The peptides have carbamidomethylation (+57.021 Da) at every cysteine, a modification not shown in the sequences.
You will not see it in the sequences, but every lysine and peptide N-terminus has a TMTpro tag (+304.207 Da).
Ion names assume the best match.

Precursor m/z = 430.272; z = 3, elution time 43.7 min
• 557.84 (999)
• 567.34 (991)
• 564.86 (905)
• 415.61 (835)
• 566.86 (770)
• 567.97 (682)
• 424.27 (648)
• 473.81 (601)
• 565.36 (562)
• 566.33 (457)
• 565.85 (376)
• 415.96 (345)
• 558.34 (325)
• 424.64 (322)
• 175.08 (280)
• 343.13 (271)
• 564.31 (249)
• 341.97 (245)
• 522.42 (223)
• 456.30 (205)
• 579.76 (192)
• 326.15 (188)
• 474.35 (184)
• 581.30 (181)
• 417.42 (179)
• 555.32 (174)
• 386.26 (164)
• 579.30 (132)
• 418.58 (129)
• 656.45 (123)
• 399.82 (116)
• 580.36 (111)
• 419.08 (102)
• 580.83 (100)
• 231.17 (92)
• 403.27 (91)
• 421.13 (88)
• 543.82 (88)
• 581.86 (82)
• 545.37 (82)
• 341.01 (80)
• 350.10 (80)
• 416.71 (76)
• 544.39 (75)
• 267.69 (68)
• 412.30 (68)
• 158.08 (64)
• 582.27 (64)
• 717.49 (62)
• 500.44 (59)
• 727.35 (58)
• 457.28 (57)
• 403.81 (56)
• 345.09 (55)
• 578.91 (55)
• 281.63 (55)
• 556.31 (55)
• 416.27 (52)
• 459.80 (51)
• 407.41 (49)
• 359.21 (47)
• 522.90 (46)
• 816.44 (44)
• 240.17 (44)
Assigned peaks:
- 175.08: y1 +R
- 343.13: y3 +PA
- 456.30: y4 +L
- 555.32: y5 +V
- 656.45: y6 +T
- 727.35: y7 +A
- 231.17: b1(2+) +R
- 281.63: b2(2+) +T
- 417.42: b5(2+) +ATV
- 473.81: b6(2+) +L
- 522.42: b7(2+) +P
- 557.84: b8(2+) +A
- 158.08: y1-NH3
- 326.15: y3-NH3
- 544.39: b2-H2O
- 545.37: b2-NH3
- 816.44: b5-NH3
- 424.27: precursor-H2O(3+)
- 457.28: y4 M+1
- 556.31: y5 M+1
Leading candidate: RTATVLPAR, very strong, 99%
Mods: only the fixed ones | Chemical formula: C50[13C]7H102N16[15N]2O15 | Monoisotopic mass: 1287.7948 Da | Bond coverage: 8 of 8 | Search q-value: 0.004 | From protein: TolB protein (KY5_0227c, A0A291Q171) | Residues: 979-987 | Neutral mass: 1287.794 Da | Residues whose order the peaks leave open: none

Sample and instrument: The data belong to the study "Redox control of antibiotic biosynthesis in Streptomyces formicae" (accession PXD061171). Sample species: Streptomyces formicae. Experimental condition: material: whole-cell biomass; medium: SFM agar; time: 5 days growth. The digestion used trypsin. The spectra come from Orbitrap Eclipse, and fragmentation was by CID. Fragment m/z values are accurate only to about 0.5.